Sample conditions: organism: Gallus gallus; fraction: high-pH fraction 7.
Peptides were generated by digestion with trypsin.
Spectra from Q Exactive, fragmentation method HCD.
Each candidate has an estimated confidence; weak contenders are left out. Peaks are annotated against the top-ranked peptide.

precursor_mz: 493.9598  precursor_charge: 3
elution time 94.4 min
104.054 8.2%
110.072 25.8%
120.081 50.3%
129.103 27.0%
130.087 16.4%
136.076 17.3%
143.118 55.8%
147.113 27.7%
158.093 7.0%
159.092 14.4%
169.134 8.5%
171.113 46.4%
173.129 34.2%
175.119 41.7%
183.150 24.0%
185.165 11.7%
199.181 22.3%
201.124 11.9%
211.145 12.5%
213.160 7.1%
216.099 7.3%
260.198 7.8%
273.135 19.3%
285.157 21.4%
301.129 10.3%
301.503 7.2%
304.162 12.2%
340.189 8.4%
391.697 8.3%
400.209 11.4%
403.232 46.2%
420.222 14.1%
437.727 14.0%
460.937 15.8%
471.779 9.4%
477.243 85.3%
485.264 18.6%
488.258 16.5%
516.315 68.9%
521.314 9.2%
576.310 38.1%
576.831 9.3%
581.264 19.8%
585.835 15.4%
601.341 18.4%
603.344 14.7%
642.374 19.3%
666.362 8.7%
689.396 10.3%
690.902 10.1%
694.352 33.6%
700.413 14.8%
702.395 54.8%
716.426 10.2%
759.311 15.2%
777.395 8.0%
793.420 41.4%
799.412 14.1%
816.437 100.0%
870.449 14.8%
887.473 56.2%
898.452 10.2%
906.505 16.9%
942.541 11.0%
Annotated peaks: [(175.119, "y1"), (488.258, "y4"), (601.341, "y5"), (700.413, "y6"), (942.541, "y8"), (471.779, "y8++"), (521.314, "y9++"), (585.835, "y10++"), (642.374, "y11++"), (690.902, "y12++"), (460.937, "y12+++"), (158.093, "y1-NH3"), (576.831, "y10-H2O++"), (169.134, "a2")]
Assignment: VPLEVGK(cam)VIQQGR
Match confidence: about even
Measured neutral mass: 1478.858 Da